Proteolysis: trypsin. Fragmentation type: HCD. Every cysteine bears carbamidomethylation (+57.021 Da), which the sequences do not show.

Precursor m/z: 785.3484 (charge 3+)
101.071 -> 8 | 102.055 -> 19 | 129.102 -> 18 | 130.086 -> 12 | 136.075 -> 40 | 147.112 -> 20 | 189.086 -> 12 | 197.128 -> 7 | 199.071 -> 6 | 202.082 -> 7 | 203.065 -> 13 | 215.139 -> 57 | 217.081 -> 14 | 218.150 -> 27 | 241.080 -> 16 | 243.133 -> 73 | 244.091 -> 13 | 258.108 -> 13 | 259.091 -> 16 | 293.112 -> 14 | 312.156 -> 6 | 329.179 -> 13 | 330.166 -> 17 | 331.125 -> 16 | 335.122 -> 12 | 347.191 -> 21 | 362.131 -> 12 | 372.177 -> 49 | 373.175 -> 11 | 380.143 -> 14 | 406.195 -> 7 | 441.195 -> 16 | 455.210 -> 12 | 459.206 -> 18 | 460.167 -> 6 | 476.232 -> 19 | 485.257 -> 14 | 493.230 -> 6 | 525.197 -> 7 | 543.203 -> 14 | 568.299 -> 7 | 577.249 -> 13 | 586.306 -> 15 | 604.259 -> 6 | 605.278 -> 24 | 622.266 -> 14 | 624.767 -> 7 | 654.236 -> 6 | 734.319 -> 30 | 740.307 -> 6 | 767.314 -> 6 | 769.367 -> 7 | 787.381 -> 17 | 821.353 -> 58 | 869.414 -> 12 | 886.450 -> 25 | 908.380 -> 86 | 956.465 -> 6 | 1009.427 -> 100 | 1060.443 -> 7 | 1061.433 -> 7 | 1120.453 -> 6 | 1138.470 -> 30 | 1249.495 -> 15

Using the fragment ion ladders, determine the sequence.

Precursor record: m/z 785.3484 | charge 3+ | neutral mass 2353.023 Da.

Start at 19.018 (water plus a proton) and follow the y series from the C-terminus:
y1 147.112: +128.094 = K
y2 218.150: +71.038 = A
y3 347.191: +129.041 = E
y4 476.232: +129.041 = E
y5 605.278: +129.046 = E
y6 734.319: +129.041 = E
y7 821.353: +87.034 = S
y8 908.380: +87.027 = S
y9 1009.427: +101.047 = T
y10 1138.470: +129.043 = E
From: last y ion; to: whole peptide (MH+); difference: 1215.56 = an unread stretch

Start at 1.007 (a proton) and follow the b series from the N-terminus:
b2 243.133: +242.126 = perhaps E + L/I, or K + N (order unknown)
b3 372.177: +129.044 = E
b4 485.257: +113.080 = L/I
b5 586.306: +101.049 = T
b7 787.381: +201.075 = perhaps N + S (order unknown)
b8 886.450: +99.069 = V

Given the precursor mass, the b ion at 886.450 and the y ion at 1138.470 break bonds that are 330.12 apart: an unread stretch

Putting the steps together: <gap 242.126>ELT<gap 201.075>V<gap 330.12>ETSSEEEEAK. This is not a full sequence. Each L may be isoleucine.

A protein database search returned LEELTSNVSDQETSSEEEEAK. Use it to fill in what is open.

242.126: LE, 242.127 by calculation
201.075: SN, 201.075 by calculation
330.12: SDQ, 330.118 by calculation
Whole peptide: calculated 2353.029 Da, measured 2353.023.

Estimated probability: 0.99
Assignments:
101.07  immonium Q
102.06  immonium E
129.10  y1-H2O
130.09  y1-NH3
147.11  y1
189.09  TS internal
199.07  SE-H2O internal
202.08  SN internal
203.07  SD internal
215.14  a2
217.08  SE internal
218.15  y2
241.08  EE-H2O internal
243.13  b2
244.09  DQ internal
258.11  QE internal
259.09  EE internal
329.18  y3-H2O
330.17  y3-NH3
331.13  SDQ internal
347.19  y3
372.18  b3
459.21  y4-NH3
460.17  SDQE internal
476.23  y4
485.26  b4
568.30  b5-H2O
586.31  b5
605.28  y5
624.77  y11-H2O^2
734.32  y6
769.37  b7-H2O
787.38  b7
821.35  y7
869.41  b8-NH3
886.45  b8
908.38  y8
956.47  b9-NH3
1009.43  y9
1120.45  y10-H2O
1138.47  y10
1249.50  y11-NH3